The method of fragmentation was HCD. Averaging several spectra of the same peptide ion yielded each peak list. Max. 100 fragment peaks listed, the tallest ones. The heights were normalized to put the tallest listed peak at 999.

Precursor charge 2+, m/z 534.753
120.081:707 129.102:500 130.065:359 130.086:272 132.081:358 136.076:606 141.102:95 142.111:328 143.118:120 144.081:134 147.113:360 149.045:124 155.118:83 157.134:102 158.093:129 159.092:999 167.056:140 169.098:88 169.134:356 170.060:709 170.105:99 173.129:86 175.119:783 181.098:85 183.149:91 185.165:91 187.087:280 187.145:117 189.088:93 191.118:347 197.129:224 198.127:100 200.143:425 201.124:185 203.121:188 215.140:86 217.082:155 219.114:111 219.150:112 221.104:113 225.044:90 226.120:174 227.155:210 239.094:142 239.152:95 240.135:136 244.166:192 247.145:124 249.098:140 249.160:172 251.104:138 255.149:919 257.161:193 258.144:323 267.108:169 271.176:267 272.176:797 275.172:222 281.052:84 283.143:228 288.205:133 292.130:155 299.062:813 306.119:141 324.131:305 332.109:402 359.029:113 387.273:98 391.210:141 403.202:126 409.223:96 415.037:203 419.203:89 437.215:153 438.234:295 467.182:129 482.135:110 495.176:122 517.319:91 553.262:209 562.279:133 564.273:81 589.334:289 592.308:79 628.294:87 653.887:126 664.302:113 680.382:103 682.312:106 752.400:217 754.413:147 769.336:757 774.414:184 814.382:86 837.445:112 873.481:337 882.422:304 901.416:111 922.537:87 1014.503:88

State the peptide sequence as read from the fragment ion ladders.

Precursor m/z 534.753 at 2+ works out to 1067.491 Da neutral mass.

Series: y; read from: C-terminus; start: water plus a proton (19.018):
y1 147.113: +128.095 = K
y2 275.172: +128.059 = Q
y3 438.234: +163.062 = Y
y4 553.262: +115.028 = D
y6 769.336: +216.074 = a gap that fits C + L/I, or D + T, or E + S (order open)
y7 882.422: +113.086 = L/I
Spacing between the final y ion and MH+: 186.08 = W

Putting the steps together: WL[216.074 Da]DYQK. This is not a full sequence. Each L may be isoleucine.

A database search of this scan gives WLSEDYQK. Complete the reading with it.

216.074: SE, 216.075 by calculation
The whole peptide comes to 1067.492 Da, against 1067.491 measured.

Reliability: secure, 99%
Annotation: y1-H2O at 129.102, y1-NH3 at 130.086, immonium Y at 136.076, y1 at 147.113, immonium W at 159.092, y2-H2O at 257.161, y2-NH3 at 258.144, a2 at 272.176, y2 at 275.172, internal SED at 332.109, y3 at 438.234, internal SEDY at 495.176, y4 at 553.262, y6 at 769.336, y7 at 882.422